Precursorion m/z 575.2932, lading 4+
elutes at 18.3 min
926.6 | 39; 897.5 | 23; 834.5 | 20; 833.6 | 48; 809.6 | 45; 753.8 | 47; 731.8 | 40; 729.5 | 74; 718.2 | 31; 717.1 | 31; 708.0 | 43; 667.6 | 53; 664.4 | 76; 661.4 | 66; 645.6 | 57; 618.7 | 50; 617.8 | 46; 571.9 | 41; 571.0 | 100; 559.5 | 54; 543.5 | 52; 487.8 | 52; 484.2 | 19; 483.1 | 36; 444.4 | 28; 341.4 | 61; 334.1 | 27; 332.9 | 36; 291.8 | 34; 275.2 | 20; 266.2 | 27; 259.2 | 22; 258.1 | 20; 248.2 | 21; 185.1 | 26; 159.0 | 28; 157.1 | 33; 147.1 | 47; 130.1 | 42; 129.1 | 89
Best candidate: HKALEEEIENHATDVHQAVK
Estimated confidence: near certain
Modifications: none
Calculated mass: 2297.1400 Da
Explained intensity: 32%
Protein's organism: Mus musculus
Residues the ladder does not order: H1-K2, A3-E7, I8-A12, T13-D14, H16-Q17, A18-V19
Fragment assignments: y(1)-H2O (129.1); y(1) (147.1); y(3)++ (159.0); b(2)-H2O (248.2); b(2) (266.2); y(5)++ (291.8); y(6)++ (341.4); b(11)+++ or y(12)-H2O+++ (444.4); precursor-H2O++++ (571.0); y(13)++ (731.8); b(14)++ (809.6); y(8) (897.5)

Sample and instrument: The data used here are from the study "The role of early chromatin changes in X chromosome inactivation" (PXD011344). This one is from Mus musculus. Sample conditions: strain: TX1072 female embryonic stem cell line or derived clone; material: embryonic stem cell nuclear extract; extract: anti-FLAG immunoprecipitation, on-bead digest. The digesting enzyme was trypsin. Data were collected with HCD fragmentation on Orbitrap Fusion. Low-resolution MS/MS; allow 0.5 m/z on fragment masses.